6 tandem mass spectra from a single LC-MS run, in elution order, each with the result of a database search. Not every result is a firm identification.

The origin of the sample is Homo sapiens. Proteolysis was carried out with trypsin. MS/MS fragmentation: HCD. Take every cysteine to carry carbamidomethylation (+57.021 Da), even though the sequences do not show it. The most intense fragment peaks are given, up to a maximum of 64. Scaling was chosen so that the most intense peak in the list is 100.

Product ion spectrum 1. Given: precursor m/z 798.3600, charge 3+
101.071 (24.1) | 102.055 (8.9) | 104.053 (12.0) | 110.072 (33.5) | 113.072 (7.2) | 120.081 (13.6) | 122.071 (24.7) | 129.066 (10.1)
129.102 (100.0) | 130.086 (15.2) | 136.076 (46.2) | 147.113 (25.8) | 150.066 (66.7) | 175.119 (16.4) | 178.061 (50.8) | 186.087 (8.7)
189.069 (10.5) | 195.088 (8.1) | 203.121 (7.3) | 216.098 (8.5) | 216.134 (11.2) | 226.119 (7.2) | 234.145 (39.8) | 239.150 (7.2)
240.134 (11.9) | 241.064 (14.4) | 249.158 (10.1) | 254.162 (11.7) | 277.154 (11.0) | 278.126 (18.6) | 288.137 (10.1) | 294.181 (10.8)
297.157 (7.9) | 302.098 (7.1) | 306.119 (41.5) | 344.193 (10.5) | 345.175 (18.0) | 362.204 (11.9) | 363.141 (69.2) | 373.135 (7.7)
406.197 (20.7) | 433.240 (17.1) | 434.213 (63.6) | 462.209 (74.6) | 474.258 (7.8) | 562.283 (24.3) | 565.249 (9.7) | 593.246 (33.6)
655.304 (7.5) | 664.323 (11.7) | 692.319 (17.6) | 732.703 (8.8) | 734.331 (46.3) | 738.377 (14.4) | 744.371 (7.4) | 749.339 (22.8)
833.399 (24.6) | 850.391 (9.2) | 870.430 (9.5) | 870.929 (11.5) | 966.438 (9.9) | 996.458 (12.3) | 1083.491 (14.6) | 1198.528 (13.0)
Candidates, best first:
- [Acetyl]-HQGVMVGMGQKDSYVGDEAQSK, probability 0.90
What each peak is: Q immonium (101.071) | E immonium (102.055) | M immonium (104.053) | H immonium (110.072) | y1-H2O (129.102) | y1-NH3 (130.086) | Y immonium (136.076) | y1 (147.113) | y2-H2O (216.134) | y2 (234.145) | internal GVM (288.137) | internal GDE (302.098) | y3-H2O (344.193) | y3-NH3 (345.175) | y3 (362.204) | internal GDEA (373.135) | y4 (433.240) | y5 (562.283) | y12-NH3++ (655.304) | y7 (734.331) | y8 (833.399) | y16++ (850.391) | y9 (996.458) | y10 (1083.491) | y11 (1198.528)

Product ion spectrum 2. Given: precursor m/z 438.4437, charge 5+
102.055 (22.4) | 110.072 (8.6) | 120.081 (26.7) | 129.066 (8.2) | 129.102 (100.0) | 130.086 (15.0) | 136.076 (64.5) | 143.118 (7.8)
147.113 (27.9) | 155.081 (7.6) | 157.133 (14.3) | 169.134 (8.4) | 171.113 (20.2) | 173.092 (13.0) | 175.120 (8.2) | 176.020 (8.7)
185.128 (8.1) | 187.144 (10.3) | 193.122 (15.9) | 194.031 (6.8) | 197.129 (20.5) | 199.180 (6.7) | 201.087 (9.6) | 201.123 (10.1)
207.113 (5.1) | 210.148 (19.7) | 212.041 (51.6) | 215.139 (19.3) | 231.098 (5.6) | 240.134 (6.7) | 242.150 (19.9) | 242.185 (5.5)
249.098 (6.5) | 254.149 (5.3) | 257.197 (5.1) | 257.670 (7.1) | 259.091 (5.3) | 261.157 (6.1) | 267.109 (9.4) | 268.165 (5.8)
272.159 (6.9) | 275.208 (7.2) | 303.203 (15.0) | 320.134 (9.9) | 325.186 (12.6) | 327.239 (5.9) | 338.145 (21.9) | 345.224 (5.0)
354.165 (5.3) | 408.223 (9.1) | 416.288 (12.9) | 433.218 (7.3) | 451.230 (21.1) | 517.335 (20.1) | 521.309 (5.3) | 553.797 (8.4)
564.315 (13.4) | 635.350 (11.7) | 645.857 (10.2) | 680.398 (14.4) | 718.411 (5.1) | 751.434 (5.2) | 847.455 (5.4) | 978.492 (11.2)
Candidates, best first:
- LGALTAEEIALKMEADEKKK, probability 0.90
Protein: KRR1 small subunit processome component homolog (KRR1, Q13601)
Taxon: Homo sapiens
What each peak is: E immonium (102.055) | y1-H2O (129.102) | y1-NH3 (130.086) | a2 (143.118) | y1 (147.113) | b2 (171.113) | b3 (242.150) | y2-H2O (257.197) | y4-H2O++ (257.670) | y2 (275.208) | y9++ (553.797) | y11++ (645.857) | y6 (718.411) | y7 (847.455) | y8 (978.492)

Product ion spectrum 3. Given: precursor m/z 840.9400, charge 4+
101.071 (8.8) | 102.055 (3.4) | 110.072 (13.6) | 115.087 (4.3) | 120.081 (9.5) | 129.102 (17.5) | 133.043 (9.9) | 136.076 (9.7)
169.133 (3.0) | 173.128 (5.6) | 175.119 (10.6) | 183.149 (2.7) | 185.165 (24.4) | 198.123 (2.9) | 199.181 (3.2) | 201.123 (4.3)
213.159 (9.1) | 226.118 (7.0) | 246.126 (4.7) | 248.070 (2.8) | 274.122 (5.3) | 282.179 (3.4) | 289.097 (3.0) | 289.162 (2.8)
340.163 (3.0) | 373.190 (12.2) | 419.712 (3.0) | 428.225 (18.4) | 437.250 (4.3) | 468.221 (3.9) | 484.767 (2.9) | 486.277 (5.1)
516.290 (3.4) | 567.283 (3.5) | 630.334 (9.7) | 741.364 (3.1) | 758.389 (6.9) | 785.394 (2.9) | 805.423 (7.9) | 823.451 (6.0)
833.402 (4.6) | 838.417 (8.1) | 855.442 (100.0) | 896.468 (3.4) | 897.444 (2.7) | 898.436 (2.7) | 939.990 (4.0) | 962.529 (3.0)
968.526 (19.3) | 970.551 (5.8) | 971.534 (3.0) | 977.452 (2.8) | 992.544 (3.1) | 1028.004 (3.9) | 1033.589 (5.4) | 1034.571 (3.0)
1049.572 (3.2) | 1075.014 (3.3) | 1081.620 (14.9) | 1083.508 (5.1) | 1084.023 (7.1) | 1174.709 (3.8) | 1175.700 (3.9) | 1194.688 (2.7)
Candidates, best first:
- VICILSHPIKNTNDANSCQIIIPQNQVNR at M+1, probability 0.80
What each peak is: Q immonium (101.071) | H immonium (110.072) | C(cam) immonium (133.043) | internal LS-CO (173.128) | y1 (175.119) | a2 (185.165) | internal PQ-CO (198.123) | internal LS (201.123) | b2 (213.159) | internal PQ (226.118) | internal IC-CO (246.126) | internal SC (248.070) | internal IC (274.122) | internal CQ (289.097) | y2 (289.162) | internal PQN (340.163) | b3 (373.190) | y7-NH3++ (419.712) | y7++ (428.225) | internal PQNQ (468.221) | y8++ (484.767) | b4 (486.277) | y4 (516.290) | y5 (630.334) | y6-NH3 (741.364) | y6 (758.389) | b7 (823.451) | y7-NH3 (838.417) | y7 (855.442) | y8 (968.526) | b9 (1033.589) | b19-NH3++ (1075.014) | y9 (1081.620) | y10 (1194.688)

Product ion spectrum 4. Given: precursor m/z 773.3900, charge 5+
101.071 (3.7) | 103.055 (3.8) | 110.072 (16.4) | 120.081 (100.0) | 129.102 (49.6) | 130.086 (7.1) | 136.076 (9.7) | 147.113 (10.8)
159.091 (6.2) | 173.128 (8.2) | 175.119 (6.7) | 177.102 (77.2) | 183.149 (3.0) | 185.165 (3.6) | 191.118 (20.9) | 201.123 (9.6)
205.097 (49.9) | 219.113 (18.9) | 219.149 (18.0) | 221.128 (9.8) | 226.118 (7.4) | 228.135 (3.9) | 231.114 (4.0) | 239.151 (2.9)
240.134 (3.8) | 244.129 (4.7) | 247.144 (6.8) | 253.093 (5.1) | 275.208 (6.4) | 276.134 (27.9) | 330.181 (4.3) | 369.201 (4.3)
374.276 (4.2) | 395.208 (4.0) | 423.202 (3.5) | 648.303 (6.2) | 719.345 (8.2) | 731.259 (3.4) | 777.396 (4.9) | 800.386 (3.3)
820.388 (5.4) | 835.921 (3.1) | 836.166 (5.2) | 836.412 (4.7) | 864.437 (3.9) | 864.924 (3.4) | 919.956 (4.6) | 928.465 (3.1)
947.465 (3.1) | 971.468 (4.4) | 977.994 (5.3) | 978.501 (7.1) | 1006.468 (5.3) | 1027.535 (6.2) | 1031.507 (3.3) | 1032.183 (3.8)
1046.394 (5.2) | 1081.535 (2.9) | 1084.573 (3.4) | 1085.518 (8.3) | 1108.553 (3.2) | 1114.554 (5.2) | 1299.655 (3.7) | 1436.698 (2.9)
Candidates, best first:
- GFAFVTFDDHDTVDKIVVQKYHTINGHNCEVKK at M+1, probability 0.90
Protein: Heterogeneous nuclear ribonucleoprotein A3 (HNRNPA3, P51991)
Taxon: Homo sapiens
What each peak is: Q immonium (101.071) | H immonium (110.072) | F immonium (120.081) | y1-H2O (129.102) | y1-NH3 (130.086) | Y immonium (136.076) | y1 (147.113) | internal VT-CO (173.128) | a2 (177.102) | internal FA-CO (191.118) | internal VT (201.123) | b2 (205.097) | internal FA (219.113) | internal FV-CO (219.149) | internal VQ (228.135) | internal DK (244.129) | internal FV (247.144) | internal DH (253.093) | y2 (275.208) | b3 (276.134) | y3 (374.276) | a4 (395.208) | b4 (423.202) | y6 (777.396) | y13++ (800.386) | y14++ (864.437) | y15-NH3++ (919.956) | y15++ (928.465) | y8 (971.468) | y16++ (977.994) | y16++ isotope (978.501) | y17++ (1027.535) | y26+++ (1031.507) | y9 (1085.518) | y11 (1299.655) | y12 (1436.698)

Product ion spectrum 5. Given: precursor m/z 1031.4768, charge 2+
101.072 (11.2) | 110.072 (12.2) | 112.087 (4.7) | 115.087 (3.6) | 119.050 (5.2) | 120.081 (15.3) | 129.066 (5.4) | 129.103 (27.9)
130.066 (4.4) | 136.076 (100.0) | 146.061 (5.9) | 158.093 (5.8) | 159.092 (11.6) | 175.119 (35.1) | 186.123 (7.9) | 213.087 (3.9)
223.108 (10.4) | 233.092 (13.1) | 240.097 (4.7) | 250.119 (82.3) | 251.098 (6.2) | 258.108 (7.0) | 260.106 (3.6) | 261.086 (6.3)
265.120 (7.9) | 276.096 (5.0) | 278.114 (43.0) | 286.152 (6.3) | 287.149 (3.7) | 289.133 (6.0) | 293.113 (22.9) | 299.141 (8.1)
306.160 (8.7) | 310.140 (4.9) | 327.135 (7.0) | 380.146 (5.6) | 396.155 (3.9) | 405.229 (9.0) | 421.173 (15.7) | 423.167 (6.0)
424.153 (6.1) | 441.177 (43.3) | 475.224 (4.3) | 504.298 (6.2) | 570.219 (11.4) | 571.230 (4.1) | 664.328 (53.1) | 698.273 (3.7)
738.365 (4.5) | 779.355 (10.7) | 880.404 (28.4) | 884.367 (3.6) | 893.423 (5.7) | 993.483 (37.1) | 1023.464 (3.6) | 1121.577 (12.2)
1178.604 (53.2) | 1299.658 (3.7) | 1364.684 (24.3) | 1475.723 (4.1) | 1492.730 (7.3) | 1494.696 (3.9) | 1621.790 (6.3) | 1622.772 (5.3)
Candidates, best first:
- NYYEQWGKLTDCVVMR, probability 0.99
Protein: Heterogeneous nuclear ribonucleoproteins A2/B1 (HNRNPA2B1, P22626)
Taxon: Homo sapiens
What each peak is: Q immonium (101.072) | R-NH3 immonium (112.087) | Y immonium (136.076) | y1-NH3 (158.093) | W immonium (159.092) | y1 (175.119) | internal GK (186.123) | internal EQ-H2O (240.097) | a2 (250.119) | internal EQ (258.108) | b2-H2O (260.106) | b2-NH3 (261.086) | internal YE-CO (265.120) | b2 (278.114) | y2-NH3 (289.133) | internal YE (293.113) | internal YY-CO (299.141) | y2 (306.160) | internal YY (327.135) | y3 (405.229) | internal YEQ (421.173) | b3-H2O (423.167) | b3-NH3 (424.153) | b3 (441.177) | y4 (504.298) | b4 (570.219) | y5 (664.328) | b5 (698.273) | y12-NH3++ (738.365) | y6 (779.355) | y7 (880.404) | b6 (884.367) | y8 (993.483) | y9 (1121.577) | y10 (1178.604) | y11 (1364.684) | y12-NH3 (1475.723) | y12 (1492.730) | y13 (1621.790)

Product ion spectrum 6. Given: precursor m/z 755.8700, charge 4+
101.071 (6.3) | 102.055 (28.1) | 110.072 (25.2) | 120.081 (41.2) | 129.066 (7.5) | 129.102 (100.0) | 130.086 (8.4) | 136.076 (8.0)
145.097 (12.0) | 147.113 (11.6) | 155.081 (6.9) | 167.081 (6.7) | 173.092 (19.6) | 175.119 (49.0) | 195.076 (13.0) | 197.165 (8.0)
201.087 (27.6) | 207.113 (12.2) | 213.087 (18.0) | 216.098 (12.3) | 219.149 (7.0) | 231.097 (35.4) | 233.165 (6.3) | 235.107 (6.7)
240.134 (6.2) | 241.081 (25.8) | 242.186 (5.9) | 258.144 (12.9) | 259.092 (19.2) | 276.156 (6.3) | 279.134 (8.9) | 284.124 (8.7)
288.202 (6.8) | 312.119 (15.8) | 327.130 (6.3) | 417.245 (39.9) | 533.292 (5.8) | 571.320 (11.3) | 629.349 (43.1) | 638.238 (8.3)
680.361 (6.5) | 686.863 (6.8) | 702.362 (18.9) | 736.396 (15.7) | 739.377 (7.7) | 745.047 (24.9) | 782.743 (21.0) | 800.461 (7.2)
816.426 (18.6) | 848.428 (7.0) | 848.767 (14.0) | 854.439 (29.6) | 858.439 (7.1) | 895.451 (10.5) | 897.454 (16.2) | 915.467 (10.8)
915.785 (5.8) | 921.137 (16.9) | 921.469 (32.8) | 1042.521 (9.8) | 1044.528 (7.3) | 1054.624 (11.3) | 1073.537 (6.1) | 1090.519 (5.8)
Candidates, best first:
- EEAENTLQSFRQ[Deamidated]DVDNASLARLDLER, probability 0.35
- EEAEN[Deamidated]TLQSFRQDVDNASLARLDLER, probability 0.35
- EEAENTLQ[Deamidated]SFRQDVDNASLARLDLER, probability 0.15
Protein: Vimentin (VIM, P08670)
Taxon: Homo sapiens
What each peak is, taking the likeliest candidate: Q immonium (101.071) | a1 (102.055) | F immonium (120.081) | y1 (175.119) | a2 (231.097) | b2-H2O (241.081) | b2 (259.092) | b3-H2O (312.119) | y3 (417.245) | y11++ (629.349) | y12++ (686.863) | y13++ (736.396) | y15++ (858.439) | y24+++ (921.469) | y18-H2O++ (1044.528)